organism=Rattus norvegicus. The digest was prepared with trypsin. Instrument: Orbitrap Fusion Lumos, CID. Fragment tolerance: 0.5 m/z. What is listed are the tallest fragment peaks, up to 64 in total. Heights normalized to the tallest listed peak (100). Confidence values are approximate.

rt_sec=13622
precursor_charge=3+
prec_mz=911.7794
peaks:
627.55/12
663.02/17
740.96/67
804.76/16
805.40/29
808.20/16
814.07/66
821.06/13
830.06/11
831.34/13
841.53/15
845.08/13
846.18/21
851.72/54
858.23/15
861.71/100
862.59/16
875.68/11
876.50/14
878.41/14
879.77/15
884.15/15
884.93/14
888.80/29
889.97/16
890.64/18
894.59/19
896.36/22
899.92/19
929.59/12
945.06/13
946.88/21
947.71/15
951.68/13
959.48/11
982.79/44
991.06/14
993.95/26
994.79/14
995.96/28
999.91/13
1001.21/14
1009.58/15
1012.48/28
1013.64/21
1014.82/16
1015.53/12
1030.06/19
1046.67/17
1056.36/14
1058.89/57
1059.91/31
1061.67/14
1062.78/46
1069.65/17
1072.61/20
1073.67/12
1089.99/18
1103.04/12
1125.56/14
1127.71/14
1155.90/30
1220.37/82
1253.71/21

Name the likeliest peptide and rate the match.
[+229.1629]-EC[+57.0215]ISIHVGQAGVQIGNAC[+57.0215]WELY
P(correct): 0.99

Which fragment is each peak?
ion	m/z
y6	841.53
y8	1012.48
b9++	627.55
b10++	663.02
b12++	740.96
b14++	861.71
b17++	982.79
b18++	1062.78
b19++	1155.90
b20++	1220.37
y9 or b8	1125.56
b9 or y10	1253.71
y8 iso1	1013.64

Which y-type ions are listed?
y6 and y8.

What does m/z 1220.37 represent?
The peak at m/z 1220.37 belongs to b20++, i.e. the first 20 residues (ECISIHVGQAGVQIGNACWE), charge 2+.

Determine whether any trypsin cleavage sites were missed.
No, none.